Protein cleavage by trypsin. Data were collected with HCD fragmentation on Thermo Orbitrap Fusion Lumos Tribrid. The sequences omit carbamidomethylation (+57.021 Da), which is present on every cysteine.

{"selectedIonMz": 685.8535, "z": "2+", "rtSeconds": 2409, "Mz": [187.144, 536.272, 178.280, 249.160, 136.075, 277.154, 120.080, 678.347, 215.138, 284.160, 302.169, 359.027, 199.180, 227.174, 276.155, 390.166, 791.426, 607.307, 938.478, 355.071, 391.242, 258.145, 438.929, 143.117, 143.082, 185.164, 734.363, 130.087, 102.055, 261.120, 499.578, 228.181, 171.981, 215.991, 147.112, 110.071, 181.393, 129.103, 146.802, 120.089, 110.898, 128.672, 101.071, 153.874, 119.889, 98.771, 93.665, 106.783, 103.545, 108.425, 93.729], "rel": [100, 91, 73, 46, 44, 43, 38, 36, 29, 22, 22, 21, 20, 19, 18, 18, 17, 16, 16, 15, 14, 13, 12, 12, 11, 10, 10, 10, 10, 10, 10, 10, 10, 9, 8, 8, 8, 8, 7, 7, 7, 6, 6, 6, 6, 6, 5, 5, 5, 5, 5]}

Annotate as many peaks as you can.
147.112 y(1), 276.155 y(2), 536.272 y(4), 607.307 y(5), 678.347 y(6), 791.426 y(7), 215.138 b(2), 302.169 b(3), 129.103 y(1)-H2O, 130.087 y(1)-NH3, 258.145 y(2)-H2O, 284.160 b(3)-H2O, 187.144 a(2), 143.082 internal-AA, 390.166 internal-PYE, 102.055 Imm-E, 120.080 Imm-F, 136.075 Imm-Y

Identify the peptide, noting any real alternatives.
TLSMFIAAPYEK (prob. 0.99)